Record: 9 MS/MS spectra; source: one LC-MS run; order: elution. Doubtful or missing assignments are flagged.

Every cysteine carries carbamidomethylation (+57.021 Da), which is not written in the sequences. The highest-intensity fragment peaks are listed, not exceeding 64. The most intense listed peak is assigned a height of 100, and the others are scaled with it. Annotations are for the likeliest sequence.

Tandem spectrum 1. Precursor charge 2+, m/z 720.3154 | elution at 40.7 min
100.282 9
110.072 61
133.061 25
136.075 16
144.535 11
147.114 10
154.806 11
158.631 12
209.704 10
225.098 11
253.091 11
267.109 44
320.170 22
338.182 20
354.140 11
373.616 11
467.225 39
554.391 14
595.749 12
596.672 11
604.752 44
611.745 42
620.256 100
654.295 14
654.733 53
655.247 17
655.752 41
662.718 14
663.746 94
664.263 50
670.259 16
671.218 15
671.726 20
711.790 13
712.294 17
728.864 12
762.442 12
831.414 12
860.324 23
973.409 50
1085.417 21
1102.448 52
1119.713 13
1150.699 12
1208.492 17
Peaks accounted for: 133.061 y1+ | 860.324 y8+ | 973.409 y9+ | 1102.448 y10+ | 620.256 y11++ | 338.182 b3+ | 467.225 b4+ | 1208.492 b11+ | 604.752 b11++ | 654.295 b12++ | 1085.417 y10-NH3+ | 611.745 y11-NH3++ | 320.170 b3-H2O+ | 595.749 b11-H2O++ | 225.098 int. SH | 267.109 int. HE | 354.140 int. SHE | 110.072 imm(H)
Best hit: ISHELESSSSEVN plus a sodium ion in place of a proton (+21.982 Da), site not determined
Match confidence: good, 90%

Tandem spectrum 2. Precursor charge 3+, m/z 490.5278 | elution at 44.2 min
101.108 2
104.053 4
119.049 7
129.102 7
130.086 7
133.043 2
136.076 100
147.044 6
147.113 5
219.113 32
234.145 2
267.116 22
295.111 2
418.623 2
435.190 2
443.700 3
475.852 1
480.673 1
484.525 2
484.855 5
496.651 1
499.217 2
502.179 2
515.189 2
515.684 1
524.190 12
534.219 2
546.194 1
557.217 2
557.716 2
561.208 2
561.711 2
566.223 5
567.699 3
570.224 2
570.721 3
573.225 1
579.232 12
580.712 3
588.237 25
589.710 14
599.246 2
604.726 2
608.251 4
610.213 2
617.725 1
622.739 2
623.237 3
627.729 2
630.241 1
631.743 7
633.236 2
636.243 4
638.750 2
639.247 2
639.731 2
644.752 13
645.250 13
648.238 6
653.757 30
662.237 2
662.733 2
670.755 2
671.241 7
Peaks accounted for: no ion series assigned
Best hit: no confident match

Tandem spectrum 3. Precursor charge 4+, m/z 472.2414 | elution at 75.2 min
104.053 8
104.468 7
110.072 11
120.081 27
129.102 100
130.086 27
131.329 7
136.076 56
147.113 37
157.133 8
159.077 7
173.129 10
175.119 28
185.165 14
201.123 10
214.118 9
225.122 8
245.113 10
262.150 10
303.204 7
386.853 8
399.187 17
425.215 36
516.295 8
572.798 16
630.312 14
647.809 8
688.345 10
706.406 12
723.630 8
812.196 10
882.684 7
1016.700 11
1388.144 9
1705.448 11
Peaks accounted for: 175.119 y1+ | 262.150 y2+ | 425.215 y3+ | 572.798 y9++ | 630.312 y10++ | 159.077 b2+ | 104.053 imm(M) | 120.081 imm(F) | 136.076 imm(Y)
Best hit: GTKGPGQDFRMATLYSR as its M+1 isotope
Match confidence: good, 90%

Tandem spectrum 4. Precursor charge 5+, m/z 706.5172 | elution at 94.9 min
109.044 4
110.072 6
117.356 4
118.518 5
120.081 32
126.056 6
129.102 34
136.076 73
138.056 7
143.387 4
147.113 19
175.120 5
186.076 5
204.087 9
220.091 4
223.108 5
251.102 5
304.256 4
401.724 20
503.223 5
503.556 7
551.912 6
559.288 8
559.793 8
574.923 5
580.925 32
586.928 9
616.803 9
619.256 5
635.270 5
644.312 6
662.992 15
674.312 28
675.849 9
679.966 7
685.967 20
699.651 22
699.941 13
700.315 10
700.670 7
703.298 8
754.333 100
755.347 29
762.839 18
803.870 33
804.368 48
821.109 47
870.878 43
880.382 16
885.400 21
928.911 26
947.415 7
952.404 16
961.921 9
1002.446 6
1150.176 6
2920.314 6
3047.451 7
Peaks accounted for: 175.120 y1+ | 644.312 y5+ | 559.288 y9++ | 616.803 y10++ | 674.312 y11++ | 754.333 y12++ | 503.223 y12+++ | 803.870 y13++ | 885.400 y14++ | 928.911 y15++ | 1002.446 y16++ | 947.415 y24+++ | 762.839 b14++ | 586.928 b16+++ | 703.298 b13-H2O++ | 870.878 b16-H2O++ | 952.404 b17-H2O++ | 223.108 int. SY-CO | 251.102 int. SY | 110.072 imm(H) | 120.081 imm(F) | 136.076 imm(Y) | 503.556 y12+++ 13C | 559.793 y9++ 13C | 804.368 y13++ 13C
Best hit: RDSIESSSHEHGTTFSYVCDDGFRIPEENR as its M+1 isotope
Match confidence: good, 90%

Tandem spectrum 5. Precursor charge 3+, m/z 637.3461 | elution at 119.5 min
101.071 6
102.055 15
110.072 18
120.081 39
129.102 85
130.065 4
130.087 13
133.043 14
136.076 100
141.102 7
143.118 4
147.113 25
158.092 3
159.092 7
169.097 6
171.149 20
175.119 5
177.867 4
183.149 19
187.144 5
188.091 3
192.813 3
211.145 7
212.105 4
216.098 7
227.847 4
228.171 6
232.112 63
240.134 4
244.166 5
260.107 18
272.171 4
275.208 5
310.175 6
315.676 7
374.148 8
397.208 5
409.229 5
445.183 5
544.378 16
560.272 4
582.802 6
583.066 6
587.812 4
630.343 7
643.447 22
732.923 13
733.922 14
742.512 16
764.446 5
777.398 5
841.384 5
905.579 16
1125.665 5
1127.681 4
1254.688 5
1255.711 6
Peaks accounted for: 147.113 y1+ | 275.208 y2+ | 544.378 y5+ | 643.447 y6+ | 742.512 y7+ | 905.579 y8+ | 1125.665 y10+ | 1254.688 y11+ | 732.923 y13++ | 260.107 b2+ | 374.148 b3+ | 445.183 b4+ | 841.384 b8+ | 129.102 y1-H2O+ | 130.087 y1-NH3+ | 133.043 a1+ | 232.112 a2+ | 141.102 int. AP-CO | 169.097 int. AP | 183.149 int. PL-CO | 211.145 int. PL | 228.171 int. VK | 397.208 int. PLEG | 560.272 int. PLEGY | 102.055 imm(E) | 136.076 imm(Y)
Best hit: CVNAPLEGYYVVAVVKK as its M+1 isotope
Match confidence: firm, 99%

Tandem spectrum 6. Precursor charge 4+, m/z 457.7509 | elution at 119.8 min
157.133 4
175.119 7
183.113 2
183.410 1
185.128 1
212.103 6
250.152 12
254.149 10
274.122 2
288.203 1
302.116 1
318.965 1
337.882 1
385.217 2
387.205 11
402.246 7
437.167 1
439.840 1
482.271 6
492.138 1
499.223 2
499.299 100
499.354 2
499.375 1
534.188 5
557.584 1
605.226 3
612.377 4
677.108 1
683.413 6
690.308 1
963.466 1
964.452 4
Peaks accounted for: 175.119 y1+ | 402.246 y3+ | 499.299 y4+ | 250.152 y4++ | 612.377 y5+ | 385.217 y3-NH3+ | 482.271 y4-NH3+
Best hit: EQSYFAKFLTLPQVR as its M+1 isotope
Match confidence: good, 90%

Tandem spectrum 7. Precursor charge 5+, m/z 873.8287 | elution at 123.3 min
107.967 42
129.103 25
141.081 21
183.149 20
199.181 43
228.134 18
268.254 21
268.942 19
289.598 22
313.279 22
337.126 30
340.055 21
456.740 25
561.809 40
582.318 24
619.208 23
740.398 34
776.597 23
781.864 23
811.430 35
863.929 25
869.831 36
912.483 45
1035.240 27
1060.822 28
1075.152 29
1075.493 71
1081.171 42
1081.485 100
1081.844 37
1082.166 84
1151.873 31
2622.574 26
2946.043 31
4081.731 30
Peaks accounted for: 740.398 y6+ | 811.430 y7+ | 912.483 y8+ | 456.740 y8++ | 561.809 y10++ | 1081.171 b29+++ | 129.103 y1-H2O+ | 199.181 a2+ | 869.831 parent-H2O^5
Best hit: LIDEYDSTKSGLDHKFQDDPDGLHQLDGTPLTAEDIVHK as its M+2 isotope
Match confidence: tentative, 60%

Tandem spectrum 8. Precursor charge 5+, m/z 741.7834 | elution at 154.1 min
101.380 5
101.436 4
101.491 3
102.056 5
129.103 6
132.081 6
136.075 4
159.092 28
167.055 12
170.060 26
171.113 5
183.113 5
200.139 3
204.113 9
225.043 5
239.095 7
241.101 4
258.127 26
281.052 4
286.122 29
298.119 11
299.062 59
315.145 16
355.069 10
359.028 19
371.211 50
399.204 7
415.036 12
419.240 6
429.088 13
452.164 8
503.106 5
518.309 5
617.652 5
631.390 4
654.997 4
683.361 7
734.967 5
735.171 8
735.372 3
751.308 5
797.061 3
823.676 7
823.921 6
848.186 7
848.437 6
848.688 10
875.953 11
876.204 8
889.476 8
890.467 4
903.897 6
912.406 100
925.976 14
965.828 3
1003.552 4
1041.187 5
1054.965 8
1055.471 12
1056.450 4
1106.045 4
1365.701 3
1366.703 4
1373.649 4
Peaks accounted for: 419.240 y3+ | 518.309 y4+ | 631.390 y5+ | 889.476 y7+ | 683.361 y11++ | 925.976 y15++ | 617.652 y15+++ | 315.145 b2+ | 298.119 b2-NH3+ | 102.056 imm(E) | 159.092 imm(W)
Best hit: WQVAVNLSREPTLTEEPMKEPHEIEEIVFPR as its M+1 isotope
Match confidence: tentative, 55%

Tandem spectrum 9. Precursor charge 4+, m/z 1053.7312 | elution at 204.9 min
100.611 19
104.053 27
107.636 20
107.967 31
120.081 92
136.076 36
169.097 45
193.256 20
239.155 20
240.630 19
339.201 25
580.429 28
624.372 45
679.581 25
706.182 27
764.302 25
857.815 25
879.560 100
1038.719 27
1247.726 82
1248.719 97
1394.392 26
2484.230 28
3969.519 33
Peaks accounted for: 879.560 y8+ | 1247.726 y12+ | 624.372 y12++ | 764.302 b12++ | 169.097 int. PA | 339.201 int. PLQ | 104.053 imm(M) | 120.081 imm(F) | 136.076 imm(Y) | 1248.719 y12+ 13C
Best hit: NSKFEECCQENTPMNIFMCTYFMPAAEPLQLPAIK as its M+2 isotope
Match confidence: tentative, 55%

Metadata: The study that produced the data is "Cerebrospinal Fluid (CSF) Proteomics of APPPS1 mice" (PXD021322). Species sampled: Mus musculus. The study explores proteome changes in the cerebrospinal fluid of APPPS1 transgenic mice, a model of β-amyloidosis, across age and disease. The aim is to relate cerebrospinal fluid protein changes to disease-state microglia signatures. Sample conditions: material: cerebrospinal fluid; time: adult. The proteins had been digested by trypsin. The peptide ions were fragmented by HCD; the mass spectrometer was Q Exactive.